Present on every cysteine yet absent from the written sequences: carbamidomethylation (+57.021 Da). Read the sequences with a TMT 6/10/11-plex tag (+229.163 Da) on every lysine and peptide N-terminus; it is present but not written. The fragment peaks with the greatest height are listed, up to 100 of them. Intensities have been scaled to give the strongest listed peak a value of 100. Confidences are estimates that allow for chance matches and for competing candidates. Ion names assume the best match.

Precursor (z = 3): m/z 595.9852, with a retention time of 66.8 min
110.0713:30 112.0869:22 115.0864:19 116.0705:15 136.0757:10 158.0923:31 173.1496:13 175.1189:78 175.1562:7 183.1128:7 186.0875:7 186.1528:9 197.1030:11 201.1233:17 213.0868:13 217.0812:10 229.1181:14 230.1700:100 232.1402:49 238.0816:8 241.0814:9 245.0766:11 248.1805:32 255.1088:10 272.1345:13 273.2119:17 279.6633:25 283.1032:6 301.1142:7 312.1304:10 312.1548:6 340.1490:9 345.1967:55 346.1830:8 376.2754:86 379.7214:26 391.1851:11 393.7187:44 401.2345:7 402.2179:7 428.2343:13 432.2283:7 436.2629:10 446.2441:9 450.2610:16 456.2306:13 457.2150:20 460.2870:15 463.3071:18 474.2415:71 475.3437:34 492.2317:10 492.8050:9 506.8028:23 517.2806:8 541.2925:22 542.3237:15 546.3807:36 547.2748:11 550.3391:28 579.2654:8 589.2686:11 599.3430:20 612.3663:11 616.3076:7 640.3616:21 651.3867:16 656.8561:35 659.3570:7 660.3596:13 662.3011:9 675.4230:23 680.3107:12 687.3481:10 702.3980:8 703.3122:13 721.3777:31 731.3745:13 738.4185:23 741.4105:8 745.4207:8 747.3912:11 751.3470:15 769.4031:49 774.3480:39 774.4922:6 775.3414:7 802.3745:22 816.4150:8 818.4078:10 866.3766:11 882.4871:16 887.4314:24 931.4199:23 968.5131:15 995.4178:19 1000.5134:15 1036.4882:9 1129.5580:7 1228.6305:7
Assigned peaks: 175.1189 y1, 346.1830 y3, 474.2415 y4, 589.2686 y5, 703.3122 y6, 774.3480 y7, 887.4314 y8, 1000.5134 y9, 1129.5580 y10, 1228.6305 y11, 721.3777 y13^2+, 345.1967 b1, 402.2179 b2, 279.6633 b3^2+, 393.7187 b5^2+, 450.2610 b6^2+, 506.8028 b7^2+, 542.3237 b8^2+, 599.3430 b9^2+, 656.8561 b10^2+, 158.0923 y1-NH3, 272.1345 y2-NH3, 456.2306 y4-H2O, 457.2150 y4-NH3, 541.2925 b3-NH3, 640.3616 b4-NH3, 769.4031 b5-NH3, 882.4871 b6-NH3, 301.1142 internal AND, 112.0869 R-NH3 immonium, 230.1700 whole tag
Possible peptides: {"N[+0.9840]GRVEIIANDQGNR": "99%"}
Modifications: deamidation on N1 | Molecular formula: C70[13C]4H125N24[15N]O26 | Calculated mass: 1784.9332 Da | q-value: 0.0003 | Observed mass: 1784.934 Da | Order not fixed by the main ion series: G12-N13

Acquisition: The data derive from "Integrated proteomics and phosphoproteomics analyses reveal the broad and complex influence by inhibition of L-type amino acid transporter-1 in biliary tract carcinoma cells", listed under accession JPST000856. Sample organism: Homo sapiens. Recorded for this sample: strain: HuCCT1; material: biliary tract cancer cells; extract: whole proteome. The digest was prepared with trypsin. MS instrument: Q Exactive.